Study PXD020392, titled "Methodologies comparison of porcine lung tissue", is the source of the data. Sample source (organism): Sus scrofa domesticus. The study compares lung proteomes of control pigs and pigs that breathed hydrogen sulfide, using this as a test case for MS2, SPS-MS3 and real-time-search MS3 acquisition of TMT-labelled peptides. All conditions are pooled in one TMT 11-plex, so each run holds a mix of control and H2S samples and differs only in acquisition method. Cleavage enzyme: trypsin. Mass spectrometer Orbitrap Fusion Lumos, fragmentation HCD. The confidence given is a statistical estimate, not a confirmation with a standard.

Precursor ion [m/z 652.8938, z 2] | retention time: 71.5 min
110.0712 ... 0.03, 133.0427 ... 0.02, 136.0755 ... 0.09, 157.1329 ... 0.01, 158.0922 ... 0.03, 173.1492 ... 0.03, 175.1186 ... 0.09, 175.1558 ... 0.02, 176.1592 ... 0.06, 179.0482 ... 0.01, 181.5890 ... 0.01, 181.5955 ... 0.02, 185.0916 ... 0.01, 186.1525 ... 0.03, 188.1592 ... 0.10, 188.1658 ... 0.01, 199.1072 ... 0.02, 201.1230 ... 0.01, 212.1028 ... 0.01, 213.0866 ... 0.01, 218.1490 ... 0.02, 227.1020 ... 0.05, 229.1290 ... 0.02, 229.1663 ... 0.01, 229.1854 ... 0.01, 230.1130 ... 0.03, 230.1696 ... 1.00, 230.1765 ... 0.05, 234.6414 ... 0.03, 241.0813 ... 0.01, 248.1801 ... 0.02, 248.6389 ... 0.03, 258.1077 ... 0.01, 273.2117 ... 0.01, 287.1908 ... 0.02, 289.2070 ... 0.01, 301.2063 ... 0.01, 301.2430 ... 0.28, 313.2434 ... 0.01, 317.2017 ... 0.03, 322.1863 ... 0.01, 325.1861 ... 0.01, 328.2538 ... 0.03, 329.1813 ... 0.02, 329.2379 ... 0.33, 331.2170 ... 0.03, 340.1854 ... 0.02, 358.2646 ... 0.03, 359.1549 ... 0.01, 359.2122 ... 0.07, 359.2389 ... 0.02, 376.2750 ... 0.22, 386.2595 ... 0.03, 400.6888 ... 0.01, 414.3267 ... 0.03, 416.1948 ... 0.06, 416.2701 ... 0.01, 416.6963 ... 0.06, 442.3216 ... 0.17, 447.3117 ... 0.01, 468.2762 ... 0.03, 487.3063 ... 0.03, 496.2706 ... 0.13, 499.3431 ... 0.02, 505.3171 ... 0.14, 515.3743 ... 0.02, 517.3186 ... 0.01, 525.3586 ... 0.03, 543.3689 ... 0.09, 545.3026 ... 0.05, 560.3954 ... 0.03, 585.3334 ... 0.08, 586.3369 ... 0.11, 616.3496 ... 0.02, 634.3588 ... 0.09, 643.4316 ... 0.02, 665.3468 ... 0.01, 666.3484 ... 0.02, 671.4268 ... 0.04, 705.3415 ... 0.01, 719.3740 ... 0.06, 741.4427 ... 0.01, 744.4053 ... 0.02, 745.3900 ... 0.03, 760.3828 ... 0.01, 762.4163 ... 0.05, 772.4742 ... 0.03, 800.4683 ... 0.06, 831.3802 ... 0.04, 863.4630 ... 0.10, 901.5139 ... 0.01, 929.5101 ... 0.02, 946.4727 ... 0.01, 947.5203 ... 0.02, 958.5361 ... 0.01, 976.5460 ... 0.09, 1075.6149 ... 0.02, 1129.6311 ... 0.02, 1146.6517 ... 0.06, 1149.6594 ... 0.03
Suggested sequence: (+229.16)-VLTQEEK(+229.16)
ID confidence: 0.99
Alternative assignments: -
PTMs: a TMT 6/10/11-plex tag on the N-terminus and a TMT 6/10/11-plex tag on K7; Calculated mass: 1303.7753 Da; Precursor mass error: -1.7 ppm; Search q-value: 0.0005
Matched peaks: [(230.1696, "cleaved tag"), (329.2379, "b1"), (301.2430, "a1"), (376.2750, "y1"), (442.3216, "b2"), (505.3171, "y2"), (863.4630, "y5"), (543.3689, "b3"), (634.3588, "y3"), (976.5460, "y6"), (800.4683, "b5"), (762.4163, "y4"), (671.4268, "b4"), (414.3267, "a2"), (358.2646, "y1-H2O"), (745.3900, "y4-NH3"), (487.3063, "y2-H2O"), (772.4742, "a5"), (525.3586, "b3-H2O"), (929.5101, "b6"), (643.4316, "a4"), (515.3743, "a3"), (744.4053, "y4-H2O"), (616.3496, "y3-H2O"), (958.5361, "y6-H2O"), (359.1549, "internal TQE"), (901.5139, "a6")]